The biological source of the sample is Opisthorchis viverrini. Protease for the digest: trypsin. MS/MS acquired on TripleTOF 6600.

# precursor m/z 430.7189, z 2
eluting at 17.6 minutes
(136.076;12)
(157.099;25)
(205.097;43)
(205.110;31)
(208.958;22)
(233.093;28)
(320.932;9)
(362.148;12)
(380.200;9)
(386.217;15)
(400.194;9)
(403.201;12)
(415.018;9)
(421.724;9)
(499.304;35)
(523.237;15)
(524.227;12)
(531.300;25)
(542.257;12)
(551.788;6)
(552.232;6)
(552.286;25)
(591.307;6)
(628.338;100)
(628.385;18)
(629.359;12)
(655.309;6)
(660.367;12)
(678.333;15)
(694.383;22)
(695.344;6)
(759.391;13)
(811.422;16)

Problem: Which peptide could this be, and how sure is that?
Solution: TMELNPR
Confidence in the match: high

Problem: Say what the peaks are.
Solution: 205.097 = a2, 233.093 = b2, 362.148 = b3, 380.200 = y6++, 386.217 = y3, 421.724 = p-H2O++, 499.304 = y4, 628.338 = y5, 759.391 = y6

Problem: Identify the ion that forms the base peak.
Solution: The identity of the m/z 628.338 peak is y5: the last 5 residues (ELNPR), charge 1+.

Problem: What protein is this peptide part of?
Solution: Uncharacterized protein (T265_15515, A0A074ZWE7), residues 662 to 668; the same sequence is also encoded elsewhere (other genes: 1).